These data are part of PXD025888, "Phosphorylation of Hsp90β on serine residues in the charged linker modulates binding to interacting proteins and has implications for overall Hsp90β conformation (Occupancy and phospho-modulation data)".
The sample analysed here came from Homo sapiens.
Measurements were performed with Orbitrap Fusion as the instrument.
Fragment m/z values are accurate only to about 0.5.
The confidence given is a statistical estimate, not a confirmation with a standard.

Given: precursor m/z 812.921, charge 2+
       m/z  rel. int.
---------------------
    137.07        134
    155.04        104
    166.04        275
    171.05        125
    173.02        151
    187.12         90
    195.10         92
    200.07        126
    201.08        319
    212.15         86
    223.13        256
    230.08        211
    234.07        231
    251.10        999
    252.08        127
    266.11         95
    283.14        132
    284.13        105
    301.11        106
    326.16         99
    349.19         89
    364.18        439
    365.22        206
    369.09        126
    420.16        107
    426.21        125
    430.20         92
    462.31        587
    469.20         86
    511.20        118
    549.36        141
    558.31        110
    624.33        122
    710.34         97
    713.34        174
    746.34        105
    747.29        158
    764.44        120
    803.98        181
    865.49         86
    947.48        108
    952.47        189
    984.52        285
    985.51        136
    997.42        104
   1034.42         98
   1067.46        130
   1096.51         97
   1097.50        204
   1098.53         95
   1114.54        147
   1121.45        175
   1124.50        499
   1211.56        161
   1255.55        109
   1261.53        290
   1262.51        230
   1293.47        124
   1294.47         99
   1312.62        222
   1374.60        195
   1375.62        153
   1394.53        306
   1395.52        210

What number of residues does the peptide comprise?
The peptide is 13 residues long.

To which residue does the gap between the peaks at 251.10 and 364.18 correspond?
The gap comes to 113.08. The residue that fits is leucine or isoleucine (L/I), residue mass 113.08.

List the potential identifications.
IHIFAQQNDQFQK(+8.01), very high

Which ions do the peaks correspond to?
137.07  y1-H2O
155.04  y1
223.13  a2
251.10  b2
266.11  y2-NH3
283.14  y2
364.18  b3
430.20  y3
511.20  b4
558.31  y4
710.34  b6
803.98  p-H2O++
952.47  b8
1067.46  b9
1096.51  y9-H2O
1097.50  y9-NH3
1098.53  y9-NH3 13C
1114.54  y9
1261.53  y10
1262.51  y10 13C
1374.60  y11
1375.62  y11 13C

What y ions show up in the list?
y1, y2, y3, y4, y9, y10 and y11.

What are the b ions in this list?
b2, b3, b4, b6, b8 and b9.

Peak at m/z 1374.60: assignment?
The ion y11 accounts for m/z 1374.60: the last 11 residues (IFAQQNDQFQK), charge 1+.

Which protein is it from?
Elongator complex protein 2 (ELP2, Q6IA86), residues 187 to 199.